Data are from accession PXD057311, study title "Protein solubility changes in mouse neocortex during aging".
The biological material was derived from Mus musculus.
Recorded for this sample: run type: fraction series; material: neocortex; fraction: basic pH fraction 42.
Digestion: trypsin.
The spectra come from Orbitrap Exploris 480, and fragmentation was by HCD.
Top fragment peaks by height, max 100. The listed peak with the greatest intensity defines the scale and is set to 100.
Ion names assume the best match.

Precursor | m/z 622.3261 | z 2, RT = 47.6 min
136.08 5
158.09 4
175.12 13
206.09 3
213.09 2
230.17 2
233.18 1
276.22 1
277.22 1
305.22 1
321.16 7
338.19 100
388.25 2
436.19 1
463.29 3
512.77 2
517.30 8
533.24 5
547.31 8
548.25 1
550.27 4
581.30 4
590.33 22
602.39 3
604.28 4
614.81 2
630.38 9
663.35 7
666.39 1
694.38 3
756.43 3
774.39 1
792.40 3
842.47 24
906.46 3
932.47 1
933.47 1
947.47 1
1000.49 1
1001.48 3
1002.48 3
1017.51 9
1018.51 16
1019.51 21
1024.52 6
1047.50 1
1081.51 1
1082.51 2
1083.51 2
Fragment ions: 175.12 is y1 +R, 338.19 is y2 +Y, 550.27 is y4 +PD, 663.35 is y5 +L, 792.40 is y6 +E, 581.30 is b2 +[TMTpro]-M[Oxidation]E, 694.38 is b3 +L, 906.46 is b5 +PD, 158.09 is y1-NH3, 321.16 is y2-NH3, 436.19 is y3-NH3, 533.24 is y4-NH3, 774.39 is y6-H2O, 517.30 is b2-CH4SO, 630.38 is b3-CH4SO, 842.47 is b5-CH4SO, 666.39 is a3, 590.33 is precursor-CH4SO++, 213.09 is PD internal, 136.08 is imm(Y), 305.22 is intact tag
Leading candidate: [TMTpro]-M[Oxidation]ELPDYR - firm, 99%
PTMs: a TMTpro tag on the N-terminus and oxidation on M1
Formula: C48[13C]7H87N11[15N]2O17S
Monoisotopic mass: 1242.6239 Da
Error: +11.0 ppm
Bonds covered: 5 of 6
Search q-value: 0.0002
Source protein: NADH dehydrogenase [ubiquinone] 1 beta subcomplex subunit 3 (Ndufb3, Q9CQZ6)
Protein positions: 20-26
Protein's organism: Mus musculus